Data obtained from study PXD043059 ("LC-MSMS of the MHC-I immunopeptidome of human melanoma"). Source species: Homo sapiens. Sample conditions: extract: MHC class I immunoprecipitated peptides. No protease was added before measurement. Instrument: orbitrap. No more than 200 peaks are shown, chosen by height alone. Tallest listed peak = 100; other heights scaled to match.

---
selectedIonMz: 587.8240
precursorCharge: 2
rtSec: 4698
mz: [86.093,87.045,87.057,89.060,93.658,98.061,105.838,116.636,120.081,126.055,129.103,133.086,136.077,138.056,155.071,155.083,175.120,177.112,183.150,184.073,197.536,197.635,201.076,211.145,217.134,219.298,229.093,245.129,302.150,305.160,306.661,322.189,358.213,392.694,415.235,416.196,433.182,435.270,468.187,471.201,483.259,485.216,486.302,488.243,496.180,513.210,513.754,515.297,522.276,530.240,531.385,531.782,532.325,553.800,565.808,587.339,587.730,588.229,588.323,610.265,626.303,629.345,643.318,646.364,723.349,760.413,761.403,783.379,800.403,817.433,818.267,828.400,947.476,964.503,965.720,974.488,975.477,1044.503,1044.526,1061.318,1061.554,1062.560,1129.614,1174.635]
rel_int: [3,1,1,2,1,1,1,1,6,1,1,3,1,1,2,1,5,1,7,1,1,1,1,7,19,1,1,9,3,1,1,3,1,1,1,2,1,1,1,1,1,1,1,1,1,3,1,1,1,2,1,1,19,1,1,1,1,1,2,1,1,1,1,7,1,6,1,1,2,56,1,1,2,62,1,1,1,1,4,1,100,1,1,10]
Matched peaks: y1 at 175.120 | y2 at 322.189 | y3 at 435.270 | y4 at 532.325 | y5 at 646.364 | y6 at 760.413 | y7 at 817.433 | y8 at 964.503 | y9 at 1061.554 | b2 at 211.145 | b3 at 358.213 | b4 at 415.235 | b6 at 643.318 | y2-17 at 305.160 | y4-17 at 515.297 | y5-17 at 629.345 | y7-17 at 800.403 | y8-17 at 947.476 | y9-17 at 1044.526 | b7-17 at 723.349 | a2 at 183.150 | prec at 1174.635 | internal PF-28 at 217.134 | internal NN at 229.093 | internal PF at 245.129 | internal PFG at 302.150 | internal PFGN at 416.196 | internal FGNN at 433.182 | internal PFGNN at 530.240 | imm. N at 87.057 | imm. F at 120.081 | y9 iso1 at 1062.560
Top candidate: IPFGNNPIFR - 0.99
Theoretical neutral mass: 1173.6295 Da
Precursor error: +3.4 ppm
Cleavages seen: 9 of 9
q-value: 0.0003
Species: Homo sapiens
Neutral mass: 1173.633 Da
Residues the ladder does not order: none